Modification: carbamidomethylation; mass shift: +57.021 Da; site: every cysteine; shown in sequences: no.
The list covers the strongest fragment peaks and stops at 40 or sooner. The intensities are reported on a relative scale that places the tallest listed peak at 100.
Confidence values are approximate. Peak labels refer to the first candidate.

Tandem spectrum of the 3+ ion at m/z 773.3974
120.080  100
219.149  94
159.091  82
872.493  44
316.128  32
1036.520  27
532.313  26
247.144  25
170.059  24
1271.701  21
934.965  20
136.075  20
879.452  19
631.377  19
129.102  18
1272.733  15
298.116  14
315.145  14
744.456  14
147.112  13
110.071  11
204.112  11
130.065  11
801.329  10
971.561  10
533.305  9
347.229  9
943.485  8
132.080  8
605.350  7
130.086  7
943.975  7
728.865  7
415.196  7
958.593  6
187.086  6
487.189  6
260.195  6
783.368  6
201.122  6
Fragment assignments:
y1 +K	147.112
y2 +L	260.195
y3 +S	347.229
y5 +GQ	532.313
y6 +V	631.377
y7 +L	744.456
y9 +TL	958.593
y12 +PTD	1271.701
y16²⁺	879.452
y17²⁺ +Q	943.485
y18²⁺ +W	1036.520
b2 +FV	247.144
y1-H2O	129.102
y1-NH3	130.086
y17-NH3²⁺	934.965
a2	219.149
int. SL	201.122
int. WQ	315.145
int. SFDH	487.189
imm(H)	110.071
imm(F)	120.080
imm(W)	159.091
Peptide: FVWQSFDHPTDTLLVGQSLK, confident, 99%
Modified residues: none; Precursor mass error: -1.7 ppm; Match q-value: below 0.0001; Measured neutral mass: 2317.170 Da; Order not shown by the fragments: F1-V2, S5-H8, P9-D11, T12-L13, G16-Q17

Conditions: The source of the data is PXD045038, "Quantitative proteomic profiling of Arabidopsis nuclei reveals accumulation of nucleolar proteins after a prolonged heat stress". Organism of origin: Arabidopsis thaliana. The peptides come from proteins digested with trypsin. The peptides were measured on Q Exactive Plus.